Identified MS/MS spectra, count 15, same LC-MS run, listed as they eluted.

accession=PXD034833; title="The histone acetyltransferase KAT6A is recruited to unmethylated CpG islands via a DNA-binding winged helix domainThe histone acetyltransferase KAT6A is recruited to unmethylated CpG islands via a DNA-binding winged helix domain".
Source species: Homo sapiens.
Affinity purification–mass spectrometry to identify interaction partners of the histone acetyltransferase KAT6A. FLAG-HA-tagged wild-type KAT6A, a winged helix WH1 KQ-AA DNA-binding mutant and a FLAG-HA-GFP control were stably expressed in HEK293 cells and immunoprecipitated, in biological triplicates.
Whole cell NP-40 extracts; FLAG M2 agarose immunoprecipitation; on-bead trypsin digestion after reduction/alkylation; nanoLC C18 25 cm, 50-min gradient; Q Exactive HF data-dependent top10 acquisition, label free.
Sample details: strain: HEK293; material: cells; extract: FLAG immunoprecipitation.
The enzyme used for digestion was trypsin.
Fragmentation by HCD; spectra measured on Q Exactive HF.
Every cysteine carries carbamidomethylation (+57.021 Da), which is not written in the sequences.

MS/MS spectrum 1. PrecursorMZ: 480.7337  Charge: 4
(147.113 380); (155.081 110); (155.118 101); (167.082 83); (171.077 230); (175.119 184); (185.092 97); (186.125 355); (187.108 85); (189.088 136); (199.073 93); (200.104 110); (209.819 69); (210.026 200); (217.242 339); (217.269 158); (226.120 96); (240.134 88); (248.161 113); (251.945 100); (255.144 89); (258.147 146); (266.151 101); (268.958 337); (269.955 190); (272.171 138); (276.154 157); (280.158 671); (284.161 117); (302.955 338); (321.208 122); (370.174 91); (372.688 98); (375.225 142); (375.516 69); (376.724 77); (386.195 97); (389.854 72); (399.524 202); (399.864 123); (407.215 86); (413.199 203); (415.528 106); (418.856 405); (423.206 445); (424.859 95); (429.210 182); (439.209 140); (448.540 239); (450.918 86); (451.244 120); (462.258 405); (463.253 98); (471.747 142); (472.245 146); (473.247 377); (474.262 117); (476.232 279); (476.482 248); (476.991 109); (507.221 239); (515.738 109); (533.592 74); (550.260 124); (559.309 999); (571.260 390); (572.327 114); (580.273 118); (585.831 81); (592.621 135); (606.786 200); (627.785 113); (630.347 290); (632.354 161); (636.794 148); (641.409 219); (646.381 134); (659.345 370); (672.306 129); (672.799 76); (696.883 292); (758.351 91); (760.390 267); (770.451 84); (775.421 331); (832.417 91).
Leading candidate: ESGKADRDGDKMAPSVEK
Est. probability: 90%
Calculated monoisotopic mass: 1918.9055 Da | Cleavages seen: 8 of 17 | Protein: Cytoplasmic dynein 1 heavy chain 1 (DYNC1H1, Q14204) | Organism: Homo sapiens
Ions assigned:
y1 147.113
y2 276.154
y3 375.225
y4 462.258
y5 559.309
y5 2+ 280.158
y6 630.347
b7 2+ 372.688
b11 2+ 580.273
y2-H2O 258.147
b2-H2O 199.073
b10-H2O 2+ 507.221
b13-H2O 2+ 672.306
b13-NH3 2+ 672.799
a2 189.088
p-H2O 4+ 476.232
p-NH3 4+ 476.482
int. PSV-H2O 266.151
int. PSV 284.161

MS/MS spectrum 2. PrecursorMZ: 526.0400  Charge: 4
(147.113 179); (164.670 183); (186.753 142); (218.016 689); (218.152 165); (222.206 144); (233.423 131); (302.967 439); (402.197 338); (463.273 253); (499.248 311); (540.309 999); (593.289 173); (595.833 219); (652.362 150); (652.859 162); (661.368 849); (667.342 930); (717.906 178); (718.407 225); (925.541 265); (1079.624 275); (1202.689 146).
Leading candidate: KASDPPAIGGQPGPPAKKEGAK
Est. probability: 90%
Calculated monoisotopic mass: 2100.1328 Da | Cleavages seen: 8 of 21 | Protein: Protein Daple (CCDC88C, Q9P219) | Organism: Homo sapiens
Ions assigned:
y1 147.113
y2 218.152
y9 925.541
y9 2+ 463.273
y11 1079.624
y11 2+ 540.309
y14 2+ 661.368
y15 2+ 717.906
b4 402.197
b5 499.248
b7 667.342
b21 3+ 652.362
y12-NH3 2+ 595.833
y14-NH3 2+ 652.859
y15 2+ isotope 718.407

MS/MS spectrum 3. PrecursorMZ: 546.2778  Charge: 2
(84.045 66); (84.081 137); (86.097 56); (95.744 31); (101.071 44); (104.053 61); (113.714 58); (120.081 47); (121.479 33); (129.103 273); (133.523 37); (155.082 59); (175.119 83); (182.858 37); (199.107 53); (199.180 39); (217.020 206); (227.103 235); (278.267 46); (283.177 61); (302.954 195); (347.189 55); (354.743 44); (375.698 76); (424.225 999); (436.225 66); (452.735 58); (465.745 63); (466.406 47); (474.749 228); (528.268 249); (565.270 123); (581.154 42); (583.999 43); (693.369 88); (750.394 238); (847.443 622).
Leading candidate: (+42.01)-TTPGKENFR
Est. probability: 99%
Calculated monoisotopic mass: 1090.5407 Da | Cleavages seen: 6 of 8 | Protein: Importin subunit alpha-5 (KPNA1, P52294) | Organism: Homo sapiens
Ions assigned:
y1 175.119
y4 565.270
y5 693.369
y5 2+ 347.189
y6 750.394
y6 2+ 375.698
y7 847.443
y7 2+ 424.225
y8 2+ 474.749
y8-H2O 2+ 465.745
b2-H2O 227.103
int. PG 155.082
int. TP 199.107
int. PGK 283.177
immonium E-H2O 84.045
immonium K-NH3 84.081
immonium F 120.081

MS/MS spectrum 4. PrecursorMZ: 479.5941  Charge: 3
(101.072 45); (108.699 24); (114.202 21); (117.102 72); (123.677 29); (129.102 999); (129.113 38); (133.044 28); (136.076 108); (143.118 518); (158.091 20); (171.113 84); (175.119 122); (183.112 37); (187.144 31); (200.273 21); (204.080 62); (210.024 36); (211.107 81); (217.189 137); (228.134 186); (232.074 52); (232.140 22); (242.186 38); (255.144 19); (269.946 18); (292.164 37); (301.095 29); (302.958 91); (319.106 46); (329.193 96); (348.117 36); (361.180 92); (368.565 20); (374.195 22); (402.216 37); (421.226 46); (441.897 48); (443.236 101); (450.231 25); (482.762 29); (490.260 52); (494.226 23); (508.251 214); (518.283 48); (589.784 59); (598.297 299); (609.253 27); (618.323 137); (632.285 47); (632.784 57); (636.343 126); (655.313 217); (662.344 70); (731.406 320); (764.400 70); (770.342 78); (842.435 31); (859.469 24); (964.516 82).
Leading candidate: LKCASLQKFGER
Est. probability: 99%
Calculated monoisotopic mass: 1435.7606 Da | Cleavages seen: 9 of 11 | Protein: Albumin (ALB, P02768) | Organism: Homo sapiens
Ions assigned:
y1 175.119
y3 361.180
y4 508.251
y5 636.343
y6 764.400
y8 964.516
y8 2+ 482.762
y9 2+ 518.283
y10 2+ 598.297
y11 2+ 662.344
y11 3+ 441.897
b2 242.186
b3 402.216
y1-NH3 158.091
y6-NH3 2+ 374.195
y7-H2O 859.469
y10-NH3 2+ 589.784
int. CAS-H2O 301.095
int. CAS 319.106
immonium Q 101.072
immonium R 129.113
immonium C(cam) 133.044

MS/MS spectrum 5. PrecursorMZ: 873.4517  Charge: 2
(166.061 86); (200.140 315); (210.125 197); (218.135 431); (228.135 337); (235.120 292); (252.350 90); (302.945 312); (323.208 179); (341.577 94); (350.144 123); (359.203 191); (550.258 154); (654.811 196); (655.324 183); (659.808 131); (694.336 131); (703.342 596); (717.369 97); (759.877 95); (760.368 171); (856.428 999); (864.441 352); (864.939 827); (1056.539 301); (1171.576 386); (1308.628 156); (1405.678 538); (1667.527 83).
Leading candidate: QVLPHDSLPANSQPSR
Est. probability: 90%
Calculated monoisotopic mass: 1744.8856 Da | Cleavages seen: 7 of 15 | Protein: Histone acetyltransferase KAT6A (KAT6A, Q92794) | Organism: Homo sapiens
Ions assigned:
y3 359.203
y8 856.428
y10 1056.539
y11 1171.576
y12 1308.628
y12 2+ 654.811
y13 1405.678
y13 2+ 703.342
y14 2+ 759.877
b2 228.135
y13-H2O 2+ 694.336
b2-H2O 210.125
b3-H2O 323.208
b7-NH3 760.368
a2 200.140
p-H2O 2+ 864.441
p-NH3 2+ 864.939
int. PH 235.120
int. PHD 350.144
int. PHDSL 550.258

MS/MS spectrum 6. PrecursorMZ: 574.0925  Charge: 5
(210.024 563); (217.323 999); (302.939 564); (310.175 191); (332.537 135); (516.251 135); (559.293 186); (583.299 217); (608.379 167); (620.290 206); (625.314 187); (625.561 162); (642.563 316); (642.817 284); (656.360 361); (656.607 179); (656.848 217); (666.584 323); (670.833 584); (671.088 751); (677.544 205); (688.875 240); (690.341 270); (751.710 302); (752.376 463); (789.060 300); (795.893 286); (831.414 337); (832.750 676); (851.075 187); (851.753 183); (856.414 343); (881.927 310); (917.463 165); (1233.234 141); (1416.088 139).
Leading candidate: SVLADQGKSFATASHRNTEEEGLKYK
Est. probability: 90%
Calculated monoisotopic mass: 2865.4257 Da | Cleavages seen: 10 of 25 | Protein: Bcl-2-associated transcription factor 1 (BCLAF1, Q9NYF8) | Organism: Homo sapiens
Ions assigned:
y2 310.175
y5 608.379
y12 2+ 752.376
y13 2+ 795.893
y14 2+ 831.414
y15 2+ 881.927
y16 2+ 917.463
y20 3+ 751.710
y22 3+ 832.750
y23 3+ 856.414

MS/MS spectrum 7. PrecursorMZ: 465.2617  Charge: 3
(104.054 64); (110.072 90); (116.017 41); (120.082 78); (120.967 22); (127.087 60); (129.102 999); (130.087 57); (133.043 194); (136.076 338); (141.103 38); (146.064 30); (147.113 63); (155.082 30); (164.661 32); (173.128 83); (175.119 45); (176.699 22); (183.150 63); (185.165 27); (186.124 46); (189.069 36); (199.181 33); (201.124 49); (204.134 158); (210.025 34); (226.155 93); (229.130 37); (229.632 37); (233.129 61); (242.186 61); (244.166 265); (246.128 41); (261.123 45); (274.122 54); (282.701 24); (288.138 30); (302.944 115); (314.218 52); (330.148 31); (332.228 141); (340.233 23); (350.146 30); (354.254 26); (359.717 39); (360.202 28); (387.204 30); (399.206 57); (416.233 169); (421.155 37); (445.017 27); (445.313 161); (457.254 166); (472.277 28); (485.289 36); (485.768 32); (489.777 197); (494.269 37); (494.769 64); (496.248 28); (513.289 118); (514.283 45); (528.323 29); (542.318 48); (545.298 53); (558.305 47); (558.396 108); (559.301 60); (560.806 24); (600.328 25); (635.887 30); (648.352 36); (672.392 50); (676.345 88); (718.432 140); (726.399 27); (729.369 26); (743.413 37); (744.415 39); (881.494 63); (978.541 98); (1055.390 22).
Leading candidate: KMGVPYCIIKGK
Est. probability: 99%
Calculated monoisotopic mass: 1392.7621 Da | Cleavages seen: 8 of 11 | Protein: Large ribosomal subunit protein eL8 (RPL7A, P62424) | Organism: Homo sapiens
Ions assigned:
y1 147.113
y2 204.134
y3 332.228
y4 445.313
y5 558.396
y6 718.432
y6 2+ 359.717
y7 881.494
y8 978.541
y8 2+ 489.777
b4 416.233
b5 513.289
b6 676.345
y1-H2O 129.102
y1-NH3 130.087
y2-H2O 186.124
y3-H2O 314.218
y10-NH3 2+ 559.301
b4-NH3 399.206
a5 485.289
a6 648.352
int. MGV 288.138
int. CII 387.204
int. PYC 421.155
immonium M 104.054
immonium C(cam) 133.043
immonium Y 136.076

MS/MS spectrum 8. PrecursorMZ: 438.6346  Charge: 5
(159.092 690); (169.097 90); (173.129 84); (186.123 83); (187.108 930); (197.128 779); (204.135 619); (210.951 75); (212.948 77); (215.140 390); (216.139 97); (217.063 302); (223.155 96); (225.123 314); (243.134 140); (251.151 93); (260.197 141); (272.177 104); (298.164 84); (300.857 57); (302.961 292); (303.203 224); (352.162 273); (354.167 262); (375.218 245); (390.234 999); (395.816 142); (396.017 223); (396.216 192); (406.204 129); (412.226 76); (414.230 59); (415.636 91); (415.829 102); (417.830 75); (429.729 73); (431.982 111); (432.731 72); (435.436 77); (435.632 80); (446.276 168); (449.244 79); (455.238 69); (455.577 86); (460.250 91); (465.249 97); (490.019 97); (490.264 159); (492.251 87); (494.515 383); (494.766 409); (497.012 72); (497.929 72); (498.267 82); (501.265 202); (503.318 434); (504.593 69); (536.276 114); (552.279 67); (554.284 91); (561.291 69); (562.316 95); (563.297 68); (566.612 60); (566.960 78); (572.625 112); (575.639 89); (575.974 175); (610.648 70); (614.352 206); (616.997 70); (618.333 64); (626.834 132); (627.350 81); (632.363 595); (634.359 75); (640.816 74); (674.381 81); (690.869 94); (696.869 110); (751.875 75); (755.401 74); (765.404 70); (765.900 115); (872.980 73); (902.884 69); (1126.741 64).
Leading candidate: DVHLSKEQESRLPSHWLK
Est. probability: 99%
Calculated monoisotopic mass: 2188.1389 Da | Cleavages seen: 11 of 17 | Protein: Protein polybromo-1 (PBRM1, Q86U86) | Organism: Homo sapiens
Ions assigned:
y2 260.197
y3 446.276
y9 2+ 562.316
y9 3+ 375.218
y10 2+ 626.834
y11 2+ 690.869
y12 2+ 755.401
y14 3+ 575.639
y16 5+ 395.816
b3 352.162
b4 465.249
b5 552.279
b14 3+ 536.276
y10-NH3 2+ 618.333
b13-NH3 2+ 751.875
a2 187.108
immonium W 159.092
y16 5+ isotope 396.017
y16 5+ 2nd isotope 396.216
y14 3+ isotope 575.974
Likely co-fragmented peptide: ELEISVGK/2 at m/z 437.75, with y2 204.135, b2 243.134, y3 303.203, y4 390.234, y5 503.318, y6 632.363

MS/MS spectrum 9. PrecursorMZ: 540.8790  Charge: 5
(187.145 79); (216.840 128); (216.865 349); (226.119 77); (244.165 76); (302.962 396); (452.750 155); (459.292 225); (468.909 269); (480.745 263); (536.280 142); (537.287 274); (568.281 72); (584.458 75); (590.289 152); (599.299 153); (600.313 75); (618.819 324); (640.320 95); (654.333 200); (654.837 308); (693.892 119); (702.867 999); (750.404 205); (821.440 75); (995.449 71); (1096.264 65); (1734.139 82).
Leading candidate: QKNDEKTPQGAVPAYLLDREGQSR
Est. probability: 90%
Calculated monoisotopic mass: 2699.3627 Da | Cleavages seen: 6 of 23 | Protein: Ribosome biogenesis protein NSA2 homolog (NSA2, O95478) | Organism: Homo sapiens
Ions assigned:
y8 2+ 480.745
y9 2+ 537.287
y10 2+ 618.819
y11 2+ 654.333
y12 2+ 702.867
y12 3+ 468.909
b11 2+ 599.299
b11-H2O 2+ 590.289
b12-NH3 2+ 640.320
int. PQ 226.119
y11 2+ isotope 654.837

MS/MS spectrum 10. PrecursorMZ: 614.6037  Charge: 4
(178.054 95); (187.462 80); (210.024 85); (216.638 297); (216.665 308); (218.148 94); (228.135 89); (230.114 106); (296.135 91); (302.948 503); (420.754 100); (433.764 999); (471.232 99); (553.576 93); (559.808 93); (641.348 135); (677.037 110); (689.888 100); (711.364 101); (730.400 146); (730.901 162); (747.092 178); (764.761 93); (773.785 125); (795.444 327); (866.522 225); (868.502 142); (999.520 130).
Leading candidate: HGYIKGIVKDIIHDPGRGAPLAK
Est. probability: 90%
Calculated monoisotopic mass: 2454.3859 Da | Cleavages seen: 6 of 22 | Protein: Large ribosomal subunit protein uL2 (RPL8, P62917) | Organism: Homo sapiens
Ions assigned:
y2 218.148
y9 866.522
y9 2+ 433.764
y11 2+ 559.808
y14 2+ 730.400
b4 471.232
b8 868.502
b14 2+ 795.444
y14 2+ isotope 730.901

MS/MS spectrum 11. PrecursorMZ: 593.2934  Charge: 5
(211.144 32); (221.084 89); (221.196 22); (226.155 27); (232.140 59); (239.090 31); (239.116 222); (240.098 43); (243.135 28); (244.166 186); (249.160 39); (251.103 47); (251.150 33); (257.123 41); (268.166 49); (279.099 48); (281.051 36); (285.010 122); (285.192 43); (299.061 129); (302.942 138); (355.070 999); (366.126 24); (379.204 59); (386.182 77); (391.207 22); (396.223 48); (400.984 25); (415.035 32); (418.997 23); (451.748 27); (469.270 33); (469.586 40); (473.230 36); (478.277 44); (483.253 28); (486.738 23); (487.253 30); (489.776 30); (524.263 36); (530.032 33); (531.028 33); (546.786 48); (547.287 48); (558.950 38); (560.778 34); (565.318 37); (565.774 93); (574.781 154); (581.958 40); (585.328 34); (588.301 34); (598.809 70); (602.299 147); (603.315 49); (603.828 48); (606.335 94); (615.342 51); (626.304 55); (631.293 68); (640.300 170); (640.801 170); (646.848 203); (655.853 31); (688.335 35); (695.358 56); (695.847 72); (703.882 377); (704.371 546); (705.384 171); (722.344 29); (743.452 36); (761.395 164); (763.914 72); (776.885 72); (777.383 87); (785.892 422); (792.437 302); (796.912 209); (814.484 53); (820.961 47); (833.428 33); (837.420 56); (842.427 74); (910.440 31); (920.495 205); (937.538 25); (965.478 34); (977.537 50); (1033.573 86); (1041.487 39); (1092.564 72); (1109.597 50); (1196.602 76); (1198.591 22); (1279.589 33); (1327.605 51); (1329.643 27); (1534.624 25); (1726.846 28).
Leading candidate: THFGGGKTTGFGMIYDSLDYAKKNEPK
Est. probability: 99%
Calculated monoisotopic mass: 2961.4331 Da | Cleavages seen: 14 of 26 | Protein: Small ribosomal subunit protein eS24 (RPS24, P62847) | Organism: Homo sapiens
Ions assigned:
y2 244.166
y4 487.253
y5 615.342
y6 743.452
y7 814.484
y8 977.537
y9 1092.564
y9 2+ 546.786
y11 2+ 646.848
y12 2+ 704.371
y13 2+ 785.892
y13 3+ 524.263
y14 2+ 842.427
b2 239.116
b3 386.182
b12 2+ 574.781
b13 1279.589
b13 2+ 640.300
y2-H2O 226.155
y12-H2O 2+ 695.358
y12-NH3 2+ 695.847
y13-H2O 2+ 776.885
y13-NH3 2+ 777.383
y14-H2O 2+ 833.428
b12-H2O 2+ 565.774
b13-H2O 2+ 631.293
b14-NH3 2+ 688.335
y9 2+ isotope 547.287
b13 2+ isotope 640.801

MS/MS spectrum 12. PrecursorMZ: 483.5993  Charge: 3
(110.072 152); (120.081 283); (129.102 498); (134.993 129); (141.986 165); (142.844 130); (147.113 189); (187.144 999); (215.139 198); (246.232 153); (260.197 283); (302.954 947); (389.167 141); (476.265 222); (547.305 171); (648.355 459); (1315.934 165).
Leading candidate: TIGDLSTLTASEIK
Est. probability: 90%
Calculated monoisotopic mass: 1447.7770 Da | Cleavages seen: 5 of 13 | Protein: Telomere-associated protein RIF1 (RIF1, Q5UIP0) | Organism: Homo sapiens
Ions assigned:
y1 147.113
y2 260.197
y5 547.305
y6 648.355
b2 215.139
y1-H2O 129.102
a2 187.144
int. TASE 389.167

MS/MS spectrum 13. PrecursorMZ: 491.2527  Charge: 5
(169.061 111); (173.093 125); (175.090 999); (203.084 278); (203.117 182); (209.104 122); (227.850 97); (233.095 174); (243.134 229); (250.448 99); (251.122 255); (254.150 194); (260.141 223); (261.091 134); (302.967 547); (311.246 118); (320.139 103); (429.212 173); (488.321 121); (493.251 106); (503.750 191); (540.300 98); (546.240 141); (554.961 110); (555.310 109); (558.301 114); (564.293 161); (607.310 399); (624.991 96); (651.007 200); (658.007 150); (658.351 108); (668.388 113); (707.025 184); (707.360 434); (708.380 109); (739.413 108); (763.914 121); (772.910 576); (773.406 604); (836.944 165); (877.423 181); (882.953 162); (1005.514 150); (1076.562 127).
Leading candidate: AMEGIFMKPSELLKAEAHHAEL
Est. probability: 90%
Calculated monoisotopic mass: 2451.2290 Da | Cleavages seen: 6 of 21 | Protein: Stromal cell-derived factor 2 (SDF2, Q99470) | Organism: Homo sapiens
Ions assigned:
y8 877.423
y9 1005.514
y14 2+ 772.910
y15 2+ 836.944
y15 3+ 558.301
y17 3+ 651.007
b2 203.084
y2-H2O 243.134
y14-H2O 2+ 763.914
a2 175.090
int. PSELL 540.300
y14 2+ isotope 773.406

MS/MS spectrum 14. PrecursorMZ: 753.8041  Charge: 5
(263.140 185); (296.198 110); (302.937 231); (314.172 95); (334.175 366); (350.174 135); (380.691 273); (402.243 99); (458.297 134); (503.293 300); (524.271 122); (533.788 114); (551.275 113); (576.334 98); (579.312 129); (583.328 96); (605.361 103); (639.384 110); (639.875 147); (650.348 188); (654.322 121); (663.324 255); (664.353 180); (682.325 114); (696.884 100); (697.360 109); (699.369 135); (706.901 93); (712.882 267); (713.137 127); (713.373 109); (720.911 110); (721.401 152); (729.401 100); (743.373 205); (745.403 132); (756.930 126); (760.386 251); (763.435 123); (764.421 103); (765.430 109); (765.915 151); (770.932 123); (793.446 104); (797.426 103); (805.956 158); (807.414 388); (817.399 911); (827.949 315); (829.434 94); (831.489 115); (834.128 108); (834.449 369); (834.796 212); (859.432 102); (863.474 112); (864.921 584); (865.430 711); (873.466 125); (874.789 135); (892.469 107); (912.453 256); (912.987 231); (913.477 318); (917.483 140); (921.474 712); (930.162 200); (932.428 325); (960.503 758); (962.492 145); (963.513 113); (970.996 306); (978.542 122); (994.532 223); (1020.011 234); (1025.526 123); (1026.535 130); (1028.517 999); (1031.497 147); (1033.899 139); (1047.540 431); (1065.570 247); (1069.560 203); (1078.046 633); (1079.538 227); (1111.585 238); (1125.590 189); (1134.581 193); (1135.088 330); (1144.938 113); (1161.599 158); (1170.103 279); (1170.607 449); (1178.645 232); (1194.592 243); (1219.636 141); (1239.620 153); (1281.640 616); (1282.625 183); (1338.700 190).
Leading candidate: VAYVSFGPHAGKLVAIVDVIDQNRALVDGPCTQVR
Est. probability: 99%
Calculated monoisotopic mass: 3763.9832 Da | Cleavages seen: 19 of 34 | Protein: Large ribosomal subunit protein eL14 (RPL14, P50914) | Organism: Homo sapiens
Ions assigned:
y3 402.243
y4 503.293
y5 663.324
y6 760.386
y6 2+ 380.691
y7 817.399
y8 932.428
y9 1031.497
y13 2+ 743.373
y14 2+ 807.414
y15 2+ 864.921
y16 2+ 921.474
y17 2+ 970.996
y18 2+ 1028.517
y19 2+ 1078.046
y20 2+ 1134.581
y21 2+ 1170.103
y22 2+ 1219.636
y31 3+ 1111.585
b3 334.175
b13 2+ 664.353
b16 2+ 805.956
b18 2+ 912.987
y16-H2O 2+ 912.453
y17-NH3 2+ 962.492
y18-NH3 2+ 1020.011
y20-H2O 2+ 1125.590
y21-NH3 2+ 1161.599
int. YV 263.140
int. VDV 314.172
y20 2+ isotope 1135.088
y21 2+ isotope 1170.607

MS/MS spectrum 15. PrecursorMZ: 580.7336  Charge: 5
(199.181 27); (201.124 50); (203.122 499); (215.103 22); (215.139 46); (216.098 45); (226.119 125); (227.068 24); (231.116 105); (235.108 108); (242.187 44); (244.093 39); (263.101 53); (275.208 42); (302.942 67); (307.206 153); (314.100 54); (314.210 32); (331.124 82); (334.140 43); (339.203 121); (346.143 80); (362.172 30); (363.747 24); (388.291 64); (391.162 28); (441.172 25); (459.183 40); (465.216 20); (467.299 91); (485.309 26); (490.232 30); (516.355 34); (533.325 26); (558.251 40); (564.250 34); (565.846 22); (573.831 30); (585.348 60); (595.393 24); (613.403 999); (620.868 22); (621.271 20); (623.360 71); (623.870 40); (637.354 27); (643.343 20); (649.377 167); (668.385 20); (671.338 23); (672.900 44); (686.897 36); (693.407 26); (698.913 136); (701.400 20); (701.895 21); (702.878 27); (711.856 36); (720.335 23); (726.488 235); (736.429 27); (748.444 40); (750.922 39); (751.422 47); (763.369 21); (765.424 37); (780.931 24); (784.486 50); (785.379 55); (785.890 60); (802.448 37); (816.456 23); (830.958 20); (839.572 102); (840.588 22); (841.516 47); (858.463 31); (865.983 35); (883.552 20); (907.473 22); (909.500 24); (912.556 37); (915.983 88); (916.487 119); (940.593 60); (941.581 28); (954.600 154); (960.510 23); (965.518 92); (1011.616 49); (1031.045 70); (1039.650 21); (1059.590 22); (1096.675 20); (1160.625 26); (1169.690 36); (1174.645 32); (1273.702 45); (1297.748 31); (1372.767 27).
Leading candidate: MVDFAGVKDKVTLVVGASQDIIPQLKK
Est. probability: 99%
Calculated monoisotopic mass: 2898.6253 Da | Cleavages seen: 18 of 26 | Protein: Catechol O-methyltransferase (COMT, P21964) | Organism: Homo sapiens
Ions assigned:
y2 275.208
y3 388.291
y4 516.355
y5 613.403
y5 2+ 307.206
y6 726.488
y6 2+ 363.747
y7 839.572
y8 954.600
y10 1169.690
y10 2+ 585.348
y11 2+ 620.868
y12 1297.748
y12 2+ 649.377
y13 2+ 698.913
y14 2+ 748.444
b2 231.116
b3 346.143
b5 564.250
b6 621.271
b7 720.335
b13 2+ 702.878
b17 2+ 865.983
b18 2+ 909.500
b20 2+ 1031.045
y9-NH3 2+ 533.325
a2 203.122
int. VT 201.124
int. VD 215.103
int. TL 215.139
int. SQ 216.098
int. PQ 226.119
int. DF-CO 235.108
int. LK 242.187
int. QD 244.093
int. DF 263.101
int. VTL 314.210
int. SQD 331.124
int. DFA 334.140
int. IPQ 339.203
int. VDF 362.172
int. DFAG 391.162
int. PQLK 467.299